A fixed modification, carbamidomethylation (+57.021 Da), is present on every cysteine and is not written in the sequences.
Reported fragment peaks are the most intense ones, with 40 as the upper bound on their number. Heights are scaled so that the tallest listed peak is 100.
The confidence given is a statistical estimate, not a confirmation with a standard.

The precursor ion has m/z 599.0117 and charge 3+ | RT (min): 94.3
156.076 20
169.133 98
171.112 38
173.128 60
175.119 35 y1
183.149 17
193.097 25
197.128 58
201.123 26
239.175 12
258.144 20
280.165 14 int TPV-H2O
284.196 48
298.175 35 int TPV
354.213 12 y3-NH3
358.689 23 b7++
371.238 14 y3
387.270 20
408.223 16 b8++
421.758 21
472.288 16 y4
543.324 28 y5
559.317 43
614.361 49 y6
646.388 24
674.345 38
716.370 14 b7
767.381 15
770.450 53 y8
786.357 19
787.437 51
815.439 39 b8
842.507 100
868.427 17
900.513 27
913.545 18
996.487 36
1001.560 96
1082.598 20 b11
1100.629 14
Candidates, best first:
* PGPVHIDVPIGVAATPVR (0.99)
Modified residues: none
Molecular formula: C82H135N23O22
Calculated mass: 1794.0152 Da
Explained intensity: 28%
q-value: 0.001
From protein: Acetolactate synthase, catabolic, putative (SPO2885, Q5LPG3)
Protein positions: 154-171
Species: Ruegeria pomeroyi
Order not shown by the fragments: P1-D7, P9-I10, P16-V17

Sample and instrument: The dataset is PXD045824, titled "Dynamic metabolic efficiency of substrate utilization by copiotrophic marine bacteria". Organisms in this study: Alteromonas macleodii and Ruegeria pomeroyi DSS-3. Sample details: strain: DSS-3; material: cells; medium: acetate. Protein cleavage by trypsin. Instrument: Orbitrap Fusion.